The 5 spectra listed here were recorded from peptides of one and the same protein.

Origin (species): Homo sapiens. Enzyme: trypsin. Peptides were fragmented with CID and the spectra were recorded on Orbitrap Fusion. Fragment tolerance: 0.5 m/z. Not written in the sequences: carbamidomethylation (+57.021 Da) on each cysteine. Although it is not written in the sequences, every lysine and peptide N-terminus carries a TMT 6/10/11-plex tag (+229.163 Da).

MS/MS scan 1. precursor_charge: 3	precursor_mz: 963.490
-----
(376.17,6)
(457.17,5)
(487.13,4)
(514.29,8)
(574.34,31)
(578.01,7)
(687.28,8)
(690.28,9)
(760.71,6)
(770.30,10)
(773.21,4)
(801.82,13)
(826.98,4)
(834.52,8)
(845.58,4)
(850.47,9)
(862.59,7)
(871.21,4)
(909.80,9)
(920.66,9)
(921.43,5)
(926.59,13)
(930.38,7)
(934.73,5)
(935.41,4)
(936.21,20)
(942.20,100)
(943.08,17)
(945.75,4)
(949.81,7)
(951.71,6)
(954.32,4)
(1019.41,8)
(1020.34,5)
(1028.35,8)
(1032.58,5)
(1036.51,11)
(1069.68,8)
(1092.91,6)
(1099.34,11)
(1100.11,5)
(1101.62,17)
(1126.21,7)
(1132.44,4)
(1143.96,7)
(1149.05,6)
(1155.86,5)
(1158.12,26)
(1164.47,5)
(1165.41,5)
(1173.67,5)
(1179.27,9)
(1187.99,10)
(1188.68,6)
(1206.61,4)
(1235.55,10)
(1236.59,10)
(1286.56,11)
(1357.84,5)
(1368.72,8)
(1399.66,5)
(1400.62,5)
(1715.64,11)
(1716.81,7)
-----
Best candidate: NGLPYFSYDLGSGDTHTM[Oxidation]IPTK 0.98
Assigned peaks: 376.17 y_1, 514.29 b_3, 574.34 y_3, 687.28 y_4, 801.82 y_13++, 834.52 y_5, 850.47 y_14-H2O++, 935.41 y_6, 1019.41 b_17-NH3++ or b_17-H2O++, 1101.62 b_18++, 1149.05 b_19-H2O++, 1158.12 b_19++, 1173.67 y_8, 1179.27 y_19-H2O++, 1187.99 y_19++, 1206.61 b_20++, 1235.55 y_20-H2O++, 1286.56 b_9, 1399.66 b_10, 1715.64 b_14, 1716.81 b_14 isotope

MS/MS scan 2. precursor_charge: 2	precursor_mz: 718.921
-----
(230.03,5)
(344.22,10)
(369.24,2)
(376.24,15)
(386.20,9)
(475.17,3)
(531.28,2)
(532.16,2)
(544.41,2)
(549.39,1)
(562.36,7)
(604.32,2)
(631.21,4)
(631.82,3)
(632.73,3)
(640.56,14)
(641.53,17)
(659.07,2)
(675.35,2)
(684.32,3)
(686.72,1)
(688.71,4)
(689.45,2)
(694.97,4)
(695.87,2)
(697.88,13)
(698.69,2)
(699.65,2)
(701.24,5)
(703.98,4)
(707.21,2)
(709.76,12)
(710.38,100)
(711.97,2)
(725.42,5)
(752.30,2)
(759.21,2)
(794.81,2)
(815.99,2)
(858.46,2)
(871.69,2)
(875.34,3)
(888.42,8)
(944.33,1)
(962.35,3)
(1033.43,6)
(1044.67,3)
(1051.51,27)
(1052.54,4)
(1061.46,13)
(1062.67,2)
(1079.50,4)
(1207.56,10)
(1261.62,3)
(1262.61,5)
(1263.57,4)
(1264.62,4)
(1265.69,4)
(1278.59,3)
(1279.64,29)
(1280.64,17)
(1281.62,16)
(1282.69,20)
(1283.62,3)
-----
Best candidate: RYYYSVK 0.99
Assigned peaks: 376.24 y_1, 386.20 b_1, 475.17 y_2, 531.28 b_2-H2O, 532.16 b_2-NH3, 562.36 y_3, 684.32 a_3, 709.76 parent-H2O++, 725.42 y_4, 875.34 b_4, 888.42 y_5, 962.35 b_5, 1051.51 y_6, 1052.54 y_6 isotope, 1061.46 b_6

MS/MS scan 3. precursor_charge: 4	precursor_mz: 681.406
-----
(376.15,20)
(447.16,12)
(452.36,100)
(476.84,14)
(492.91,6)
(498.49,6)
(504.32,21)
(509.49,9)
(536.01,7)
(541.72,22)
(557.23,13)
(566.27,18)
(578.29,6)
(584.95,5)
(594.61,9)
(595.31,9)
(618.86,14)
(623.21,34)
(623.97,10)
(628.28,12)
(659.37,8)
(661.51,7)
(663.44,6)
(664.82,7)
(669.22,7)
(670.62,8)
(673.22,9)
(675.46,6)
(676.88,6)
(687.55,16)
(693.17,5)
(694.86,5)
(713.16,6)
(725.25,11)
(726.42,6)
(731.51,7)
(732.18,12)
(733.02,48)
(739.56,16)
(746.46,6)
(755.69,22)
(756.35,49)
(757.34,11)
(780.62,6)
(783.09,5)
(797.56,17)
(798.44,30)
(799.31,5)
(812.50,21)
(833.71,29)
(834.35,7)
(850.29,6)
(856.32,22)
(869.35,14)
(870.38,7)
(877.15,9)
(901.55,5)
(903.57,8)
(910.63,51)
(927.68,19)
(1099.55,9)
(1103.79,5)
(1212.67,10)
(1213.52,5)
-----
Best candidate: DVLAQITELHQNLDGLKK 0.99
Assigned peaks: 376.15 y_1, 452.36 y_4++, 504.32 y_9+++, 557.23 b_3, 566.27 y_6++, 618.86 y_12+++, 623.21 y_7++, 628.28 b_4, 675.46 b_10++, 687.55 y_8++, 739.56 b_11++, 756.35 b_5, 757.34 b_5 isotope, 812.50 y_10++, 869.35 b_6, 870.38 b_6 isotope, 877.15 y_11++, 903.57 y_4, 910.63 b_14++, 927.68 y_12++, 1099.55 b_8, 1212.67 b_9, 1213.52 b_9 isotope

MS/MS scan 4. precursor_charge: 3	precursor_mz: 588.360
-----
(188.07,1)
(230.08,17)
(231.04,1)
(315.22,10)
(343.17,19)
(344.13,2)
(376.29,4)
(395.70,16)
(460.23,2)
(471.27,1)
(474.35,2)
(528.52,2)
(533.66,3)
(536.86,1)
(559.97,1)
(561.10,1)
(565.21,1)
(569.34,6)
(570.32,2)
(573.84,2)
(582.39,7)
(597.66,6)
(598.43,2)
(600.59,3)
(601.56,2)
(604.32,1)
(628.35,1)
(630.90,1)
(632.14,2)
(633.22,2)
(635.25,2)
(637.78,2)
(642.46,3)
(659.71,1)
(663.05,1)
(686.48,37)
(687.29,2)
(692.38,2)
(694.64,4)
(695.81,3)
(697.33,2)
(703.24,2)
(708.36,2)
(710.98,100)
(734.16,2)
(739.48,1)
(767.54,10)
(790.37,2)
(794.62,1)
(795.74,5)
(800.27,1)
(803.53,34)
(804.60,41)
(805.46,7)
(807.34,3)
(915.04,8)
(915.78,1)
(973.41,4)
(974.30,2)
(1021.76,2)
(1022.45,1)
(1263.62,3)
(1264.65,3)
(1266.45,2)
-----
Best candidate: LPEQFEGKK 0.99
Assigned peaks: 315.22 a_1, 343.17 b_1, 376.29 y_1, 395.70 y_3++, 460.23 y_4++, 474.35 y_8+++, 533.66 y_5++, 569.34 b_3, 570.32 b_3 isotope, 582.39 parent-H2O+++, 694.64 b_8++, 697.33 b_4, 710.98 y_8++, 790.37 y_3, 973.41 b_6, 974.30 b_6 isotope

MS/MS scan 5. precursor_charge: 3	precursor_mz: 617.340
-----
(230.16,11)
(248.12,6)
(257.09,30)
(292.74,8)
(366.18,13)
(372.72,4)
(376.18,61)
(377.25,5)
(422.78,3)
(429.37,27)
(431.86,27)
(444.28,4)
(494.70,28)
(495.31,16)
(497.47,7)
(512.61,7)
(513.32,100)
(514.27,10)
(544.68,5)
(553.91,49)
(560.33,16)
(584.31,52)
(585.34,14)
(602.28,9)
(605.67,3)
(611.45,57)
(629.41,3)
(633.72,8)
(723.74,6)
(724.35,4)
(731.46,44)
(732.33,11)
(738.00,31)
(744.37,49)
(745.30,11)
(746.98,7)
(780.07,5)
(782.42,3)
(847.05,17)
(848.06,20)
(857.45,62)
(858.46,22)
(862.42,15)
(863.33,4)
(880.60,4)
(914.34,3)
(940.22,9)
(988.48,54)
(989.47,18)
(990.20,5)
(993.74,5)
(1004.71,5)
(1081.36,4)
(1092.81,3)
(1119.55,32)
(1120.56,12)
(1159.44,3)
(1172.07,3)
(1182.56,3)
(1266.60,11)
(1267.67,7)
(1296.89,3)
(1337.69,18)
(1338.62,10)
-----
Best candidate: TLNADLMMFAHK 0.99
Assigned peaks: 257.09 y_2++, 292.74 y_3++, 366.18 y_4++, 376.18 y_1, 377.25 y_1 isotope, 429.37 b_6++, 431.86 y_5++ or y_9+++, 444.28 b_2, 494.70 b_7++, 497.47 y_6++, 513.32 y_2, 514.27 y_2 isotope, 553.91 y_7++, 560.33 b_8++, 584.31 y_3, 585.34 y_3 isotope, 602.28 y_8-H2O++, 629.41 b_4, 633.72 b_9++, 731.46 y_4, 732.33 y_4 isotope, 738.00 b_11++, 744.37 b_5, 745.30 b_5 isotope, 857.45 b_6, 858.46 b_6 isotope, 862.42 y_5, 863.33 y_5 isotope, 988.48 b_7, 989.47 b_7 isotope, 1119.55 b_8, 1120.56 b_8 isotope, 1266.60 b_9, 1267.67 b_9 isotope, 1337.69 b_10, 1338.62 b_10 isotope

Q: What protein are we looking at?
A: Laminin subunit alpha-2 (LAMA2, P24043).